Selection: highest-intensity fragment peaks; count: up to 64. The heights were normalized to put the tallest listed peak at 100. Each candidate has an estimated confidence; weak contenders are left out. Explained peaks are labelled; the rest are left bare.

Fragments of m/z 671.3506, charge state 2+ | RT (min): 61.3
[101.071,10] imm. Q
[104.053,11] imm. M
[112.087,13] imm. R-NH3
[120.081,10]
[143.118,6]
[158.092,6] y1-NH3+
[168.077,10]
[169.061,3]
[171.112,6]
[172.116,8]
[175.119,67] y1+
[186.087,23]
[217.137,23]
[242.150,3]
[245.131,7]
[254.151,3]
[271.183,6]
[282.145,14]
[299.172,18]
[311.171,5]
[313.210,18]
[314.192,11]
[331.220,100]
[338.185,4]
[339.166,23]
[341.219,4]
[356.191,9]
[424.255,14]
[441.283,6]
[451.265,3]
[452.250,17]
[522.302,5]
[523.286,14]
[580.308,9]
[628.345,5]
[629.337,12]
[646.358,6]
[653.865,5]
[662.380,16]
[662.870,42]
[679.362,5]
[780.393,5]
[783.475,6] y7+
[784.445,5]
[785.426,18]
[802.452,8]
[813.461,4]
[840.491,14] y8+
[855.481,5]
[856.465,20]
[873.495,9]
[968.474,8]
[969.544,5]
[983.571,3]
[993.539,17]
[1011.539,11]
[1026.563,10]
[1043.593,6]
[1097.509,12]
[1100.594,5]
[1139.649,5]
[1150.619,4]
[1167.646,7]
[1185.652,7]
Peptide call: MNQQGPLADVLR, probability 0.90
Modifications: none
Molecular formula: C56H96N18O18S
Matched intensity: 17%
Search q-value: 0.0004
Residues the ladder does not order: M1-Q4, P6-L11

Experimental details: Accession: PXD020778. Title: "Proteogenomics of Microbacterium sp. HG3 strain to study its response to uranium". The sample under study is from Microbacterium sp. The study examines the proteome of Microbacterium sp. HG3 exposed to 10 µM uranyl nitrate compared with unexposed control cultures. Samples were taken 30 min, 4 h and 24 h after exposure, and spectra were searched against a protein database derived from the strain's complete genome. Sample details: strain: HG3. Protease used: trypsin. MS instrument: Q Exactive HF.